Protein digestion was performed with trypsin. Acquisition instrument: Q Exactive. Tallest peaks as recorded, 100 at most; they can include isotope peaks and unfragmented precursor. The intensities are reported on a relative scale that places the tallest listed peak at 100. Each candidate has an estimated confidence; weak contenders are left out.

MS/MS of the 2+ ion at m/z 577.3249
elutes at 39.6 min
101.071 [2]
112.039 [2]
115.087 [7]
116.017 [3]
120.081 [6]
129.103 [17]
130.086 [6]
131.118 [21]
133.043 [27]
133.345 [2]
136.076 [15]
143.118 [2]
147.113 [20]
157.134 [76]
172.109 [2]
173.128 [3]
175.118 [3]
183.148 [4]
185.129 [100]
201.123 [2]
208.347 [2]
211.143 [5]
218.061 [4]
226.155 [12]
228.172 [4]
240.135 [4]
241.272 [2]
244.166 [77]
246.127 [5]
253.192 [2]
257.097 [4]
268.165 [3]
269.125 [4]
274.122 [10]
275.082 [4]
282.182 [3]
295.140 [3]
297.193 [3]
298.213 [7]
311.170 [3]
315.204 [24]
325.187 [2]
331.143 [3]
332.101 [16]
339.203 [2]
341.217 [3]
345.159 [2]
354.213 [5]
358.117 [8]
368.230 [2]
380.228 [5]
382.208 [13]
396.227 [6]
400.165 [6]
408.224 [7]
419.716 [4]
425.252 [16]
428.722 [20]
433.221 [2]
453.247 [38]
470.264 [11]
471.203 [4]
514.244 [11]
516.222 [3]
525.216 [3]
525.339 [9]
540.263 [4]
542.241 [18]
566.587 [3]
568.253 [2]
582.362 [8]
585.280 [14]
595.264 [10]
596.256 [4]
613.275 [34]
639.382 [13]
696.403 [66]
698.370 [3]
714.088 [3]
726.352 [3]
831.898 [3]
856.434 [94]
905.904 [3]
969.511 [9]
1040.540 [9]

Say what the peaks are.
147.113 y1; 244.166 y2; 315.204 y3; 525.339 y5; 582.362 y6; 639.382 y7; 696.403 y8; 856.434 y9; 428.722 y9^2; 969.511 y10; 185.129 b2; 298.213 b3; 726.352 b8; 129.103 y1-H2O; 130.086 y1-NH3; 226.155 y2-H2O; 297.193 y3-H2O; 157.134 a2; 698.370 a8; 183.148 int(PL-CO); 211.143 int(PL); 218.061 int(C[+57.0215]G); 246.127 int(IC[+57.0215]-CO); 268.165 int(GPL); 269.125 int(GGGP); 274.122 int(IC[+57.0215]); 275.082 int(C[+57.0215]GG); 282.182 int(PLA); 325.187 int(GGPL); 331.143 int(IC[+57.0215]G); 332.101 int(C[+57.0215]GGG); 339.203 int(GPLA); 345.159 int(AIC[+57.0215]); 133.043 C(cam) immonium

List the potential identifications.
#1 IAIC[+57.0215]GGGPLAPK, probability 0.99

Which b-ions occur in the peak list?
b2, b3 and b8.